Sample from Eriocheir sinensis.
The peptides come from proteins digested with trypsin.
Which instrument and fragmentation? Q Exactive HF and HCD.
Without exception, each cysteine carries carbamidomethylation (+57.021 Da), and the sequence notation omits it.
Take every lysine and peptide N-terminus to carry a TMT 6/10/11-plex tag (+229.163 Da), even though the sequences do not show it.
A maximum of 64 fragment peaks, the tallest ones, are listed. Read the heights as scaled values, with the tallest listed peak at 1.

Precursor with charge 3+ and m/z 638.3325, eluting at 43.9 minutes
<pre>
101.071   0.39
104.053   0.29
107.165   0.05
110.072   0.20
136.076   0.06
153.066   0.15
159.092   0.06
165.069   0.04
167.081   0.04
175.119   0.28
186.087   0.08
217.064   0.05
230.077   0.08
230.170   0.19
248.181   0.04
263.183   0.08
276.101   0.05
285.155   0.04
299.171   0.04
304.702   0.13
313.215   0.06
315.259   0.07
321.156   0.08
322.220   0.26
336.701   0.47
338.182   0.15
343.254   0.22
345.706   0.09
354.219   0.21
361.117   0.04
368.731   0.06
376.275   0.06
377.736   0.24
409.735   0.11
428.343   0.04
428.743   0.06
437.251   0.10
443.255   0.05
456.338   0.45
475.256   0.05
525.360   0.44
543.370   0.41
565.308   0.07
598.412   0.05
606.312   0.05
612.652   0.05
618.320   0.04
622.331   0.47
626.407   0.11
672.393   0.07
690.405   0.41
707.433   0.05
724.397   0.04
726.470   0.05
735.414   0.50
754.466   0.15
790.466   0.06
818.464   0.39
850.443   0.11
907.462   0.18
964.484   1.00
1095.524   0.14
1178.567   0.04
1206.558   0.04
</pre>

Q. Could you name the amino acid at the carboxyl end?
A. Arginine, written R.

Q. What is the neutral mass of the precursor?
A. It is 1911.976 Da, since (m/z − 1.00728) × 3 gives that value.

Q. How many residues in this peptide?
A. Number of residues: 15.

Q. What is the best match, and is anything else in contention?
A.
* IISM[Oxidation]QMGGDLGQVYR (prob. 99%)

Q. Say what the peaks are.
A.
964.484: y9+
735.414: y6+
622.331: y5+
456.338: b2+
525.360: b3-H2O+
543.370: b3+
690.405: b4+
818.464: b5+
101.071: imm(Q)
104.053: imm(M)
175.119: y1+
343.254: b1+
230.170: tag ion
907.462: y8+
754.466: b5-CH4SO+
338.182: y2+
1095.524: y10+
850.443: y7+
626.407: b4-CH4SO+
437.251: y3+
230.077: internal GGD
186.087: internal GQ
321.156: y2-NH3+
672.393: b4-H2O+
315.259: a1+
565.308: y4+
136.076: imm(Y)
790.466: a5+
276.101: internal M[Oxidation]Q
299.171: internal LGQ
1206.558: y11-NH3+
428.343: a2+
285.155: internal GQV
1178.567: b9+
361.117: internal MGGD

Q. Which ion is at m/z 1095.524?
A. m/z 1095.524 is identified as y10+, representing the last 10 residues (MGGDLGQVYR), charge 1+.

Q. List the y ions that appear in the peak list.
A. y1, y2, y3, y4, y5, y6, y7, y8, y9 and y10.